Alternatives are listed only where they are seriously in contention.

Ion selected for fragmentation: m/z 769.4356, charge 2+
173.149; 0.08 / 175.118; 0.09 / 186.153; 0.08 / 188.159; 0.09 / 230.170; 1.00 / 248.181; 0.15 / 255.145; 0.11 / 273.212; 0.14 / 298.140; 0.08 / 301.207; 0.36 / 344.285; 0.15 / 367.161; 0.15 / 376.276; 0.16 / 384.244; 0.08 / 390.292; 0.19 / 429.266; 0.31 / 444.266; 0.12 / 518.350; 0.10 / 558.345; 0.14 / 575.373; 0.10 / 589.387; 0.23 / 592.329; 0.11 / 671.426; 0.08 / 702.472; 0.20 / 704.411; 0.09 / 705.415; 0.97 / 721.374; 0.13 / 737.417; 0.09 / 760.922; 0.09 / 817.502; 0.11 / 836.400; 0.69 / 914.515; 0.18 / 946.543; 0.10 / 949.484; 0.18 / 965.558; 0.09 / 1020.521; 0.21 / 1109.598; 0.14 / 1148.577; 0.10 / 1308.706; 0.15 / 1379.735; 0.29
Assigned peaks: 376.276 y1 +K[TMT6plex], 575.373 y3 +AQ, 817.502 y5 +EI, 946.543 y6 +E, 1109.598 y7 +Y, 301.207 b1 +[TMT6plex]-A, 429.266 b2 +Q, 592.329 b3 +Y, 721.374 b4 +E, 558.345 y3-NH3, 671.426 y4-NH3, 273.212 a1, 760.922 precursor-NH3++, 230.170 tag ion
Proposed peptides:
1. [TMT6plex]-AQYEEIAQK[TMT6plex] (prob. 0.98)
Modifications: a TMT 6/10/11-plex tag on the N-terminus and a TMT 6/10/11-plex tag on K9
Precursor mass error: +0.8 ppm
Share of listed intensity explained: 38%
Neutral mass: 1536.857 Da

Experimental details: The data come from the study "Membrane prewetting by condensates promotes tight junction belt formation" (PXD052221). Source species: Canis lupus familiaris. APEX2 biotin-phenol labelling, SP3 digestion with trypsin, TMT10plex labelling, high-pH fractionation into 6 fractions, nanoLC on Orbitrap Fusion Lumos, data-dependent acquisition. Conditions of this sample: strain: MDCK-II. Proteins were cut into peptides with trypsin. MS instrument: Orbitrap Fusion Lumos.